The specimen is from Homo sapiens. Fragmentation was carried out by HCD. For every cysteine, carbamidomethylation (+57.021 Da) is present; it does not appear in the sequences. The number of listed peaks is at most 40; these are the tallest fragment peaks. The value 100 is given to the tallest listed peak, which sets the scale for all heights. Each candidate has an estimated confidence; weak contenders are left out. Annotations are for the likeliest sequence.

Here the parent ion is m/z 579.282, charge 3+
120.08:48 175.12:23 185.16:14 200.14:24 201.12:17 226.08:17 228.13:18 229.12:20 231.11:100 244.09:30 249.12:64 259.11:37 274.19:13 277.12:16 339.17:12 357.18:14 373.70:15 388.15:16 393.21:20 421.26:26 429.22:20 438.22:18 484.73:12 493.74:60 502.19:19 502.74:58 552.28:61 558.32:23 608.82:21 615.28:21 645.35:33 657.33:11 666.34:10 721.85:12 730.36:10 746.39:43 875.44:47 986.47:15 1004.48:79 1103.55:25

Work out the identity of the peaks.
ion	m/z
y1 +R	175.12
y2 +V	274.19
y3 +F	421.26
y4 +H	558.32
y5 +S	645.35
y6 +T	746.39
y6(2+)	373.70
y7 +E	875.44
y7(2+)	438.22
y8 +E	1004.48
y8(2+)	502.74
y9 +V	1103.55
y9(2+)	552.28
y10(2+) +L	608.82
y12(2+) +EN	730.36
b2 +EF	277.12
y7-18(2+)	429.22
y8-18	986.47
y8-18(2+)	493.74
y11-17(2+)	657.33
y12-17(2+)	721.85
b2-18	259.11
b3-18	388.15
b4-18	502.19
b5-18	615.28
a2	249.12
int. NL-28	200.14
int. VE-28	201.12
int. EN-18	226.08
int. NL	228.13
int. VE	229.12
int. EN	244.09
int. ENL-18	339.17
int. ENL	357.18
imm F	120.08

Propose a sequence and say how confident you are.
EFENLVEETSHFVR (high)

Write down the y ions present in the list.
y1, y2, y3, y4, y5, y6, y7, y8, y9, y10 and y12.

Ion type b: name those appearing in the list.
b2.